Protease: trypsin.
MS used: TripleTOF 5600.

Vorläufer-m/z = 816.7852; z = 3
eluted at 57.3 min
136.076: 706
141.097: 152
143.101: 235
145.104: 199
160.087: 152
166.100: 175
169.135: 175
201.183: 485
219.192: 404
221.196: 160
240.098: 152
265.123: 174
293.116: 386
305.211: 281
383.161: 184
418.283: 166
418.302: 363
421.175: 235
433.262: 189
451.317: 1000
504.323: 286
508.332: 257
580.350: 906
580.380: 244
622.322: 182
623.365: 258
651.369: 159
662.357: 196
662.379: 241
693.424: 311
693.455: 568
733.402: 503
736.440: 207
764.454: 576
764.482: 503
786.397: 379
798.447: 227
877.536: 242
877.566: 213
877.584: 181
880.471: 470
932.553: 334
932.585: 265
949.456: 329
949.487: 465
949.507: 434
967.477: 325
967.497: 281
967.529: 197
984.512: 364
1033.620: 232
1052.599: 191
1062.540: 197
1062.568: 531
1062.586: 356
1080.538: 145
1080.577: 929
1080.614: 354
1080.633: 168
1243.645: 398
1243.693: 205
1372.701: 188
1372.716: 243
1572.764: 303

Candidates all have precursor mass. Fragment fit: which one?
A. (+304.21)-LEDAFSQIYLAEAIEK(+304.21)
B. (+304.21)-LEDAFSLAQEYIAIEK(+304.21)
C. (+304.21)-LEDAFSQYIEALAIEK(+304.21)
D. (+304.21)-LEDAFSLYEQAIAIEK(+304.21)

D
Matched b and y ions per candidate: 9 for A, 11 for B, 10 for C and 13 for D.

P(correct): 0.99
Fragment assignments: 136.076 (immonium Y); 305.211 (cleaved tag); 418.302 (b1); 451.317 (y1); 580.350 (y2); 662.357 (b3); 693.455 (y3); 733.402 (b4); 764.482 (y4); 877.566 (y5); 880.471 (b5); 949.487 (b6-H2O); 967.497 (b6); 1062.586 (b7-H2O); 1080.577 (b7); 1243.645 (b8); 1372.701 (b9)
Another precursor seems to contribute: (+304.21)-QAFFGETQAEGGFDANVVATANILESATPVIDGK(+304.21) (5+), giving 623.365 (y3); 798.447 (b4); 984.512 (b6); 1033.620 (y7)